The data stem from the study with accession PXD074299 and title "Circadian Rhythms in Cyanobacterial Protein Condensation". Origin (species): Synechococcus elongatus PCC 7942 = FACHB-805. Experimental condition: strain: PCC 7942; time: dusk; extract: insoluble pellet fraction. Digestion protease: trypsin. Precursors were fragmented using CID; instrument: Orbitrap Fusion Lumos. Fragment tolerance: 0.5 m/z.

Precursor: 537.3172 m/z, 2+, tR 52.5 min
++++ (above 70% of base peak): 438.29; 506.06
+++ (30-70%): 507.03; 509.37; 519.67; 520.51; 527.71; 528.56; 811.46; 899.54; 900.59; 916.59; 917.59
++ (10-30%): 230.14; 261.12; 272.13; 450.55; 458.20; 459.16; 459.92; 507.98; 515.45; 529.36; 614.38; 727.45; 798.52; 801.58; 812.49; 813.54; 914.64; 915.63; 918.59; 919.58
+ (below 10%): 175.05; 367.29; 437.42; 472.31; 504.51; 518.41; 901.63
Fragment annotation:
y1 175.05
b2 472.31
b4 614.38
b5 727.45
b6 798.52
b7 899.54
a3 515.45
p-H2O^2+ 528.56
Putative IDs:
  (+229.16)-NQAAIATR [0.90]
PTMs: a TMT 6/10/11-plex tag on the N-terminus | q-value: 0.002 | Observed mass: 1072.620 Da | Stretches of unproven order: N1-Q2